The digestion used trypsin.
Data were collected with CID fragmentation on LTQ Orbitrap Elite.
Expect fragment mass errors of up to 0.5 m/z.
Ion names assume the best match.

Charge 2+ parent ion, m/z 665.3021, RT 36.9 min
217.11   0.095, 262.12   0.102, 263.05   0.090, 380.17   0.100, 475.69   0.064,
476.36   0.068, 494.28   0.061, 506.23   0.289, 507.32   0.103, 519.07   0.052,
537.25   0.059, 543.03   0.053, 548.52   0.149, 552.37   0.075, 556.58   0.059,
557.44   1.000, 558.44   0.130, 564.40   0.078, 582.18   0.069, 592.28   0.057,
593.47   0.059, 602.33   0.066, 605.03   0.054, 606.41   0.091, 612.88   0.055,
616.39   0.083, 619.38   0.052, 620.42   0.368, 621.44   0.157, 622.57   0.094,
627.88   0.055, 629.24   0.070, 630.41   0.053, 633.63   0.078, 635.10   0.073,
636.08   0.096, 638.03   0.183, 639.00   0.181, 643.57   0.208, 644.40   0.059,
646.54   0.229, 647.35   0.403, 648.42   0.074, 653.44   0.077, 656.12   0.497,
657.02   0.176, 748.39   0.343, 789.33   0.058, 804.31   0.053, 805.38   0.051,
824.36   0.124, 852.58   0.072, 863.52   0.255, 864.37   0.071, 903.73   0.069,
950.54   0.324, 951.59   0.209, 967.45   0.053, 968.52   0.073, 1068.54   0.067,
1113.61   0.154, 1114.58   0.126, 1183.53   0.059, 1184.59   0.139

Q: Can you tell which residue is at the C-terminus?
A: The residue is lysine (K).

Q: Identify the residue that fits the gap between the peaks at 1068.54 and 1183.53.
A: A residue mass of 115.03, that of aspartate (D), matches the observed gap of 114.99.

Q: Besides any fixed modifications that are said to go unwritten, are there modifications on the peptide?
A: Modifications to report: none.

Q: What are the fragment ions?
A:
  217.11 b2
  262.12 y2
  380.17 b3
  506.23 y4
  507.32 y4 M+1
  548.52 y9-H2O++
  557.44 y9++
  564.40 b5-H2O
  582.18 b5
  602.33 y5-H2O
  620.42 y5
  621.44 y5 M+1
  656.12 p-H2O++
  748.39 y6
  824.36 b7
  863.52 y7
  864.37 y7 M+1
  950.54 y8
  951.59 y8 M+1
  1068.54 b9
  1113.61 y9
  1114.58 y9 M+1
  1183.53 b10

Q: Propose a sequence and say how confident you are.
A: SEYSDKNPFDK
Conf.: 0.99
Lower-ranked matches: n/a